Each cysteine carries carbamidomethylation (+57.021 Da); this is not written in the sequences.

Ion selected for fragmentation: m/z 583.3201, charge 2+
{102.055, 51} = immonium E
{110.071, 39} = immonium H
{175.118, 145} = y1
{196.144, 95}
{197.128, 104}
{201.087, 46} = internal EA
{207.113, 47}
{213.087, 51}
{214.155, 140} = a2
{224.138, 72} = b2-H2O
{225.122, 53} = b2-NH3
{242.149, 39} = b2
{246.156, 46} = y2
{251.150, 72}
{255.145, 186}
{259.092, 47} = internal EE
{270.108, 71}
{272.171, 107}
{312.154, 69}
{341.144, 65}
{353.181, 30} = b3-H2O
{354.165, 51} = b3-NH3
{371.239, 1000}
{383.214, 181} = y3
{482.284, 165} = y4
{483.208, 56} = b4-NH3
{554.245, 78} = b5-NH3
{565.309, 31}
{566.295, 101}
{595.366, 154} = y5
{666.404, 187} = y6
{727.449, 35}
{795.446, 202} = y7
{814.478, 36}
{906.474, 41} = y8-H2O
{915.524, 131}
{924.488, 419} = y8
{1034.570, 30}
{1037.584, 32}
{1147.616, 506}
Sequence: QLEEALVHAR [0.99]
Molecular formula: C50H84N16O16
Calculated monoisotopic mass: 1164.6251 Da
Mass error: +0.5 ppm
Share of listed intensity explained: 45%
Bonds covered: 8 of 9
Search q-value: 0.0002

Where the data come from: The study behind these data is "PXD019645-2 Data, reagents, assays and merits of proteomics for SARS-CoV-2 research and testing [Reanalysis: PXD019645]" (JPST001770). Cleaved with trypsin. The measurements were made on Orbitrap Fusion Lumos.